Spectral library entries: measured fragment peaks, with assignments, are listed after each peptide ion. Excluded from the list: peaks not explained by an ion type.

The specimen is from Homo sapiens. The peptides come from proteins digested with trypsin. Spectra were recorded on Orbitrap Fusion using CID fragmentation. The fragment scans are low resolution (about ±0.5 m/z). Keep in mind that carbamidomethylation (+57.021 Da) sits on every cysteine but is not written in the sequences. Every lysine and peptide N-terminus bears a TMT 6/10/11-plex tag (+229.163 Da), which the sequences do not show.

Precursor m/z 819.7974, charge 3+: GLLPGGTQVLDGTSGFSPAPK
376.39 [5] = y1
400.27 [6] = b2
473.29 [44] = y2
474.41 [13] = y2 M+1
513.37 [58] = b3
514.40 [12] = b3 M+1
544.29 [4] = y3
641.41 [100] = y4
642.49 [18] = y4 M+1
703.69 [8] = y12^2+
719.76 [13] = b13^2+
728.45 [43] = y5
729.43 [14] = y5 M+1
754.70 [30] = b14-18^2+
783.25 [42] = b15-18^2+
808.15 [22] = y14-18^2+
856.59 [9] = b16-18^2+
865.86 [46] = b16^2+
875.53 [12] = y6
876.48 [6] = y6 M+1
908.99 [36] = b17^2+
932.44 [10] = y7
984.11 [12] = b19-18^2+
993.30 [27] = b19^2+
1041.73 [6] = b20^2+
1052.53 [13] = b9
1053.45 [6] = b9 M+1
1165.74 [14] = b10
1166.80 [6] = b10 M+1
1280.70 [8] = b11
1281.84 [5] = b11 M+1
Est. probability: 99%

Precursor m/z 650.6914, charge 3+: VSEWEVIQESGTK
376.23 [32] = y1
377.11 [4] = y1 M+1
430.86 [17] = y6-18^2+ or b5^2+
439.91 [4] = y6^2+
477.32 [26] = y2
478.52 [3] = y2 M+1
480.33 [37] = b6^2+
487.40 [14] = y7-18^2+
496.32 [3] = y7^2+
516.31 [53] = y3-18
534.31 [36] = y3
535.36 [5] = y3 M+1
536.91 [75] = b7^2+
545.36 [3] = b3
621.37 [21] = y4
622.29 [4] = y4 M+1
644.70 [13] = prec-18^3+
665.48 [100] = b9^2+
699.97 [7] = b10-18^2+
709.09 [91] = b10^2+
728.52 [36] = b11-18^2+
750.50 [12] = y5
788.16 [70] = b12^2+
860.40 [31] = b5
878.46 [6] = y6
959.51 [53] = b6
1072.61 [43] = b7
1073.59 [13] = b7 M+1
1200.69 [6] = b8
Est. probability: 99%

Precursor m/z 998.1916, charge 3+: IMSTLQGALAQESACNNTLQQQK
376.26 [54] = y1
504.33 [37] = y2
516.29 [10] = b8^2+
573.00 [21] = b9^2+
608.48 [19] = b10^2+
615.43 [11] = y3-17
632.42 [47] = y3
633.47 [14] = y3 M+1
737.05 [61] = b12^2+
760.84 [100] = y11^2+
807.06 [18] = b14-18^2+
825.24 [20] = y12^2+
873.54 [23] = y5
889.71 [11] = y13^2+
903.47 [27] = b6
904.47 [10] = b6 M+1
953.38 [13] = b16^2+
981.45 [10] = y15^2+
1031.59 [28] = b8
1032.64 [20] = b8 M+1
1060.45 [39] = b18^2+
1088.60 [21] = y7
1108.39 [43] = b19-18^2+
1144.69 [57] = b9
1145.62 [33] = b9 M+1
1181.30 [14] = b20^2+
1202.71 [20] = y8
1215.72 [45] = b10
1245.41 [75] = b21^2+
1300.05 [10] = b22-18^2+
1309.64 [99] = b22^2+
1343.77 [23] = b11
1344.65 [20] = b11 M+1
1362.65 [19] = y9
1363.67 [13] = y9 M+1
1472.76 [30] = b12
1473.92 [21] = b12 M+1
1520.71 [11] = y11
1630.81 [16] = b14
1632.80 [11] = y12-17
Est. probability: 99%

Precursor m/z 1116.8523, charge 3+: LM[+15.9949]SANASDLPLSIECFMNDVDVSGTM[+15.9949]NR
576.30 [9] = y5-18
594.40 [12] = y5
681.32 [65] = y6
762.35 [11] = b5 or y7-18
831.70 [15] = y14^2+
833.46 [17] = b6
920.40 [11] = b7
994.47 [13] = y9
1035.52 [18] = b8
1148.60 [100] = b9
1149.60 [45] = b9 M+1
1223.50 [16] = y11
1325.59 [13] = b22-18^2+
1334.91 [82] = b22^2+
1358.79 [22] = b11
1359.71 [15] = b11 M+1
1378.29 [31] = b23^2+
Est. probability: 98%